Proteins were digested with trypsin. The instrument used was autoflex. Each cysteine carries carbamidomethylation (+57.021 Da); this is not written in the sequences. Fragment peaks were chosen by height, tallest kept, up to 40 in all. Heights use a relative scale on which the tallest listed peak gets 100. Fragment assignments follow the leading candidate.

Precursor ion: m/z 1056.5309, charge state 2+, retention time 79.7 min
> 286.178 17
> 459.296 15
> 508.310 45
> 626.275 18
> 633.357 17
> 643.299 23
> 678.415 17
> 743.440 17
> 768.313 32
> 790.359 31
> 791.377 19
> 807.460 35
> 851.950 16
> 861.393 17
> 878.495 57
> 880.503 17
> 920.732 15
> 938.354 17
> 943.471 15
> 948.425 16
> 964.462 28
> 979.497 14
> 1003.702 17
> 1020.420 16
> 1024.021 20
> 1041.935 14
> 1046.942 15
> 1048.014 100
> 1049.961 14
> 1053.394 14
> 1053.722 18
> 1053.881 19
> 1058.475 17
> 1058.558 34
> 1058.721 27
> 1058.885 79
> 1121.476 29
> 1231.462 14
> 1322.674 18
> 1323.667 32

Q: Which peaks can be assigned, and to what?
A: b3 286.178 | y4 508.310 | b6-NH3 626.275 | b6 643.299 | y6 678.415 | b7 790.359 | y7 807.460 | y8 878.495 | y17(2+) 964.462 | b9 1020.420 | precursor-NH3(2+) 1048.014 | b10 1121.476 | y12 1322.674

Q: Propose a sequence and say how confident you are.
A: ALTENNFDDTIAEGITFIK (99%)

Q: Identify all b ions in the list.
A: b3, b6, b7, b9 and b10.

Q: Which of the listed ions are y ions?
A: y4, y6, y7, y8, y12 and y17.